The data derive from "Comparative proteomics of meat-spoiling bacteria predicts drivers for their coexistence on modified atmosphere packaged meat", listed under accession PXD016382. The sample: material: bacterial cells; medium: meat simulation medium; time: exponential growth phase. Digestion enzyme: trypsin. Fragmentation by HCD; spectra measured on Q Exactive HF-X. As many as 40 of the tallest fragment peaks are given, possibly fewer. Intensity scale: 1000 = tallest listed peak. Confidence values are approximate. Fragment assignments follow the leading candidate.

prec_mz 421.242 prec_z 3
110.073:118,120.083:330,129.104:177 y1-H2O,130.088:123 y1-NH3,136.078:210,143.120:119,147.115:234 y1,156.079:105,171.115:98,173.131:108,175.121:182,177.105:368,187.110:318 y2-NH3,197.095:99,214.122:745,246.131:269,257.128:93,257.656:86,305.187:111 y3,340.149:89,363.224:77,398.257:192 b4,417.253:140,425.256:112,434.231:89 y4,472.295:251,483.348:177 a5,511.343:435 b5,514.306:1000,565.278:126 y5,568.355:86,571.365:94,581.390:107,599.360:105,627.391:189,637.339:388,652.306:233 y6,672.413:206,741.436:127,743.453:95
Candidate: RIGALVSMETGK
Reliability: 0.99
Elemental formula: C53H96N16O17S | Calculated mass: 1260.6860 Da | Explained intensity: 27% | Bond coverage: 7 of 11 | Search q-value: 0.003 | Source protein: Large ribosomal subunit assembly factor BipA (typA, A0A1D2L7H3) | Taxon: Brochothrix thermosphacta
Probably co-isolated: VATVSLPR [z=2] - b2 171.115, y1 175.121, y4 472.295, y5 571.365, y6 672.413, y7 743.453